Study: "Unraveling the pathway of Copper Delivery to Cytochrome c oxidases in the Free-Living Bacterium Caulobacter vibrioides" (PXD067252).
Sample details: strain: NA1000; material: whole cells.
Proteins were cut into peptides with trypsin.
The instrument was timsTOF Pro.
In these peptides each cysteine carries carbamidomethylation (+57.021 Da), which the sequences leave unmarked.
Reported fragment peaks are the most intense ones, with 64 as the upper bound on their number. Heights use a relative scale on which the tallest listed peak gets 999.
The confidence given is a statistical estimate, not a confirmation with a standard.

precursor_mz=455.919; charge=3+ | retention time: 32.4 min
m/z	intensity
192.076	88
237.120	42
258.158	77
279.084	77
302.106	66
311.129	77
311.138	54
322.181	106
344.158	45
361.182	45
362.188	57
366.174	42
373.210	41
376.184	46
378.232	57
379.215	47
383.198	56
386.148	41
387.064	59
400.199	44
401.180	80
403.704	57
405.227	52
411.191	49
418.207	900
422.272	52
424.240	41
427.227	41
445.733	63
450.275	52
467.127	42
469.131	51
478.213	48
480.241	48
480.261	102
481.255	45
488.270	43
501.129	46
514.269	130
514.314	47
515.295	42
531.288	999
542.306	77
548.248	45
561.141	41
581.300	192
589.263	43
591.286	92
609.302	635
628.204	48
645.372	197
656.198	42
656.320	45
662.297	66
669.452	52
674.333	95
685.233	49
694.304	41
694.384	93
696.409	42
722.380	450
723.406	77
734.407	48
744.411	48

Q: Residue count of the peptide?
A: Its length is 13 residues.

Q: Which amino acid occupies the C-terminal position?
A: R, that is, arginine.

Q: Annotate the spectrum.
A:
| m/z | ion |
|---|---|
| 361.182 | y3 +GER |
| 418.207 | y4 +G |
| 531.288 | y5 +I |
| 322.181 | b3 +AHL |
| 480.261 | b5 +TG |
| 609.302 | b6 +E |
| 722.380 | b7 +L |
| 344.158 | y3-NH3 |
| 400.199 | y4-H2O |
| 401.180 | y4-NH3 |
| 514.269 | y5-NH3 |
| 405.227 | b4-H2O |
| 591.286 | b6-H2O |
| 581.300 | a6 |
| 694.384 | a7 |

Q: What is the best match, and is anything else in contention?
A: AHLTGELLIGGER - 0.99

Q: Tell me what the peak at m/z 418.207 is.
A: The peak at m/z 418.207 is y4: the last 4 residues (GGER), charge 1+.

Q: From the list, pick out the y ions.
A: y3, y4 and y5.

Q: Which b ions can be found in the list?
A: b3, b5, b6 and b7.